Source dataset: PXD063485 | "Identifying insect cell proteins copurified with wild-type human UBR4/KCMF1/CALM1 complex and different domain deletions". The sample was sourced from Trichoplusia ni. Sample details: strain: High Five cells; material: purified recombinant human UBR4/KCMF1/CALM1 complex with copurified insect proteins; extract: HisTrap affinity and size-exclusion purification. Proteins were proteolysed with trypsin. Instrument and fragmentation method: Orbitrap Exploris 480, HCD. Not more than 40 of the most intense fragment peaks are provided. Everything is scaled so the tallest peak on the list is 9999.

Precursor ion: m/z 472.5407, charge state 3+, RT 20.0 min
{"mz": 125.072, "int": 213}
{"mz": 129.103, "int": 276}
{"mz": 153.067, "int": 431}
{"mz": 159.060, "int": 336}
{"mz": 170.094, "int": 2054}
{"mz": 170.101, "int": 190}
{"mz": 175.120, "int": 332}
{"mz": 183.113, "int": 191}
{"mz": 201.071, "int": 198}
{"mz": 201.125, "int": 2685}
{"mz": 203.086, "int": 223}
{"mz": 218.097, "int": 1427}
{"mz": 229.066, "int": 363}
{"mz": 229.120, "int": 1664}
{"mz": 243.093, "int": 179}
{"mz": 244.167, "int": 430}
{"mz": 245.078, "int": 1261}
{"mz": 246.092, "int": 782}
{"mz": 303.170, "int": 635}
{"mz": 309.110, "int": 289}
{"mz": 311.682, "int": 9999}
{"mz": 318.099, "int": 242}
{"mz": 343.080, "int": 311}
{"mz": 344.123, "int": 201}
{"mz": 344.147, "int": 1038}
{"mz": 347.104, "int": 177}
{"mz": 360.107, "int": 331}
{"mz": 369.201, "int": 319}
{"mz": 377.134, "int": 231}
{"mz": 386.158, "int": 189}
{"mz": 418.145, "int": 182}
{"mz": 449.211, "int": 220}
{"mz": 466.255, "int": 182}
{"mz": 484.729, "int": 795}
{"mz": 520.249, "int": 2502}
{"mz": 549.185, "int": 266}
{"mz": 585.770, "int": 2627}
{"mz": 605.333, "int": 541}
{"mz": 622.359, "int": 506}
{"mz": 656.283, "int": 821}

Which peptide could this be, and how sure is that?
NMMAAC[+57.0215]DPRHGR
Probability correct: 99%

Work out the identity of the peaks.
* 311.682 = y5^2+
* 585.770 = y10^2+
* 520.249 = y9^2+
* 218.097 = a2
* 484.729 = y8^2+
* 246.092 = b2
* 303.170 = y5-NH3^2+
* 605.333 = y5-NH3
* 622.359 = y5
* 229.066 = b2-NH3
* 175.120 = y1
* 360.107 = b3-NH3
* 369.201 = y3
* 377.134 = b3
* 203.086 = MA internal
* 449.211 = y7^2+
* 347.104 = AC[+57.0215]D internal

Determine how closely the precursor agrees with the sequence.
The calculated m/z equals 472.5412; accordingly, the error equals -1.0 ppm.

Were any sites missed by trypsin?
The peptide has 1, after R9.